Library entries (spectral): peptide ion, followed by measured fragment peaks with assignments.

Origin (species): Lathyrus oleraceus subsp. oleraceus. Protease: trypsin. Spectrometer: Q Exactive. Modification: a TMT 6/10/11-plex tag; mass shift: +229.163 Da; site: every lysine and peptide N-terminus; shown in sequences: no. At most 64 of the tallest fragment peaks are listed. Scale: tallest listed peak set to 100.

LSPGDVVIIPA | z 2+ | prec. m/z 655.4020
  699.387 (100) "b5"
  798.456 (70) "b6"
  187.108 (47) "y2"
  897.524 (43) "b7"
  430.286 (21) "b2"
  343.254 (12) "b1"
  230.170 (9) "tag ion"
  869.529 (8) "a7"
  1010.608 (7) "b8"
  251.248 (5)
  255.257 (5)
  315.259 (5) "a1"
  259.266 (4)
  270.108 (4) "internal-PGD"
  770.461 (3) "a6"
  584.361 (3) "b4"
  698.384 (3)
  402.291 (3) "a2"
  627.402 (2)
  797.457 (2)
  982.612 (2) "a8"
  369.176 (2) "internal-PGDV"
  300.192 (2) "y3"
  120.081 (1)
  896.526 (1)
  376.276 (1)
  357.140 (1) "internal-SPGD"
  468.245 (1) "internal-PGDVV"
  341.181 (1)
  601.387 (1)
Conf.: 99%

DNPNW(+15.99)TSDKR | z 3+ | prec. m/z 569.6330
  253.248 (100)
  255.251 (76)
  532.377 (56) "y2"
  257.261 (43)
  459.240 (35) "b2"
  230.170 (31) "tag ion"
  345.197 (26) "b1"
  259.267 (22)
  1706.885 (19) "parent"
  670.335 (18) "b4"
  1551.766 (17)
  175.087 (15)
  175.119 (13) "y1"
  431.246 (12) "a2"
  1248.652 (10) "y8"
  377.255 (9)
  273.213 (9)
  1362.692 (8) "y9"
  642.342 (8) "a4"
  247.197 (7)
  1705.882 (6)
  212.103 (6)
  556.293 (6) "b3"
  1230.642 (5) "y8-H2O"
  1175.512 (5) "b8"
  146.060 (5)
  717.409 (5) "y4-NH3"
  734.435 (5) "y4"
  1207.577 (4)
  515.351 (4) "y2-NH3"
  1687.875 (4)
  317.176 (4)
  818.455 (4) "y5-NH3"
  835.486 (4) "y5"
  186.153 (4)
  414.220 (4)
  360.234 (4)
  173.149 (4)
  1533.755 (4)
  1093.534 (3)
  844.416 (3) "a5"
  1345.680 (3) "y9-NH3"
  775.886 (3)
  324.205 (3) "y3++"
  472.344 (3)
  376.276 (2)
  112.087 (2) "Imm-R-NH3"
  1507.748 (2)
  284.172 (2)
  158.092 (2) "y1-NH3"
  442.213 (2) "b2-NH3"
  1548.757 (2)
  766.880 (2)
  775.452 (2)
  160.052 (2)
  1397.653 (2)
  872.410 (2) "b5"
  573.321 (2)
  749.490 (2)
  674.405 (2)
  195.077 (2)
  1396.661 (2)
  116.071 (2)
  167.082 (2)
Conf.: 90%